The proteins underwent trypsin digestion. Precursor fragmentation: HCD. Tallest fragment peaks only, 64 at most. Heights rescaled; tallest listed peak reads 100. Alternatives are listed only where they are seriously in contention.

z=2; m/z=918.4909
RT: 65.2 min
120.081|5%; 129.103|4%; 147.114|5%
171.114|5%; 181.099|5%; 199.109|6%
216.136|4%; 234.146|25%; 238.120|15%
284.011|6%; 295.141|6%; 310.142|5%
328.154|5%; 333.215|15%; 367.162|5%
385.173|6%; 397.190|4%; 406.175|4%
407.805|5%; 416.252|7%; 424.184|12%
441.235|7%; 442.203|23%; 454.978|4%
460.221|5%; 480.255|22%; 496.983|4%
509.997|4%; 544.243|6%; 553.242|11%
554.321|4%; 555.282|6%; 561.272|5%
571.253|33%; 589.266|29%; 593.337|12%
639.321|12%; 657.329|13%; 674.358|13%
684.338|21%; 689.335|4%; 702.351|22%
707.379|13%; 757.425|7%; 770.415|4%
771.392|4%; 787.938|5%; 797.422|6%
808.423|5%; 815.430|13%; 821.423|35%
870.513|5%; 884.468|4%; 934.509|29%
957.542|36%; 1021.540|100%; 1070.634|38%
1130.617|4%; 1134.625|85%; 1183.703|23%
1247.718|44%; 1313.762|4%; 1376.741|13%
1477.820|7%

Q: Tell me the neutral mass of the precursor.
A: Result 1834.967 Da; calc: (m/z − 1.00728) × 2.

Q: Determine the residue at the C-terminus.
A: K, that is, lysine.

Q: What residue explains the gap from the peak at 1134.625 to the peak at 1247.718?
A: Difference 113.093, in line with leucine or isoleucine (L/I) (residue mass 113.084).

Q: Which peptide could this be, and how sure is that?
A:
1) FGGPTEILSLNNLM[Oxidation]VSK, probability 99%

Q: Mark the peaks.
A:
imm(F)	120.081
y(1)-H2O	129.103
y(1)	147.114
int(PT-CO)	171.114
int(PT-H2O)	181.099
int(PT)	199.109
y(2)-H2O	216.136
y(2)	234.146
int(PTE-H2O)	310.142
int(PTE)	328.154
y(3)	333.215
int(GPTE)	385.173
y(4)-CH4SO	416.252
int(PTEI)	441.235
b(5)	460.221
y(4)	480.255
int(PTEIL)	554.321
a(6)	561.272
b(6)-H2O	571.253
b(6)	589.266
y(5)	593.337
a(7)	674.358
b(7)-H2O	684.338
b(7)	702.351
y(6)	707.379
y(7)-CH4SO	757.425
y(14) 2+	787.938
b(8)-H2O	797.422
b(8)	815.430
y(7)	821.423
y(8)-CH4SO	870.513
y(8)	934.509
y(9)-CH4SO	957.542
y(9)	1021.540
y(10)-CH4SO	1070.634
y(10)	1134.625
y(11)	1247.718
y(12)	1376.741

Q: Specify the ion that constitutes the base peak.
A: The peak at m/z 1021.540 comes from y(9), that is, the last 9 residues (SLNNLMVSK), charge 1+.